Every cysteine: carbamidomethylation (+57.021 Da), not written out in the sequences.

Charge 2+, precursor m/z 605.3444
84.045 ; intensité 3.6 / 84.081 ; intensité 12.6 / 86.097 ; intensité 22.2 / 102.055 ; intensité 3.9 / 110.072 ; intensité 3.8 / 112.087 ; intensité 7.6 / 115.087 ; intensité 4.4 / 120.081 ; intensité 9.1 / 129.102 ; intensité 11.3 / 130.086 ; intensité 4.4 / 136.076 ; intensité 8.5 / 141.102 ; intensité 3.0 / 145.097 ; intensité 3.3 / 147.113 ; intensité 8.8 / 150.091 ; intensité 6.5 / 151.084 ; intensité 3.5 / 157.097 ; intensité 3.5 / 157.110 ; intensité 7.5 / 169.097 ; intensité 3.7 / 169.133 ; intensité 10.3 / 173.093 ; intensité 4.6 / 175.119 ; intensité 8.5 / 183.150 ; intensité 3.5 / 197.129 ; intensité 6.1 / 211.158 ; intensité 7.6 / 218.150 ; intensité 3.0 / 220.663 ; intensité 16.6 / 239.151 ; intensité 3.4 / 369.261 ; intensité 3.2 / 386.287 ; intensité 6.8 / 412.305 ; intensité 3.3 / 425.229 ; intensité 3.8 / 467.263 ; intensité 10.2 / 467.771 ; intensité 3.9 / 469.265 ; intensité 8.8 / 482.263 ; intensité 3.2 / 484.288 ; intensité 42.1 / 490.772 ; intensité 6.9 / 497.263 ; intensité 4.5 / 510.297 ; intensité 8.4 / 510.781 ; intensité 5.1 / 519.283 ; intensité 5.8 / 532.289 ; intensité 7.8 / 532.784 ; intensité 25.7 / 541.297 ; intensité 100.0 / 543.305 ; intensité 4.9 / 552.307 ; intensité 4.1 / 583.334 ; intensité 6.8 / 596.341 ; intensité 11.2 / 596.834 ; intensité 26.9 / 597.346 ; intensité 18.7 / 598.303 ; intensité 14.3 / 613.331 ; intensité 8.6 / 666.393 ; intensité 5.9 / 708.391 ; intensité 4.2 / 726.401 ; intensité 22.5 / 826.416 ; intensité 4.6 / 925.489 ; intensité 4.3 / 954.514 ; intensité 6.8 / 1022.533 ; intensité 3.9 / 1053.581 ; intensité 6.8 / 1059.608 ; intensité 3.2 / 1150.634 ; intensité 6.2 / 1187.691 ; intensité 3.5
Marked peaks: y1 +K 147.113 | y6 726.401 | y8 +LD 954.514 | y9 +V 1053.581 | b3 +RVL 369.261 | b4 +D 484.288 | b7^2 +E[Cation:Na]LT 425.229 | b9^2 +LT 532.289 | y1-H2O 129.102 | y1-NH3 130.086 | y6-H2O 708.391 | b2-NH3 239.151 | b4-NH3 467.263 | prec-H2O^2 596.341 | prec-NH3^2 596.834 | Imm-K-NH3 84.081 | Imm-L/I 86.097 | Imm-R-NH3 112.087
Peptide matches:
1) RVLDELTLTK and a sodium ion in place of a proton (+21.982 Da), position not fixed by the fragments (high, 90%)

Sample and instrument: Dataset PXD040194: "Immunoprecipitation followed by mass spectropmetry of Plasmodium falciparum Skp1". The sample under study is from Plasmodium falciparum 3D7. The enzyme used for digestion was trypsin. The measurements used Q Exactive HF as the mass spectrometer and HCD for fragmentation.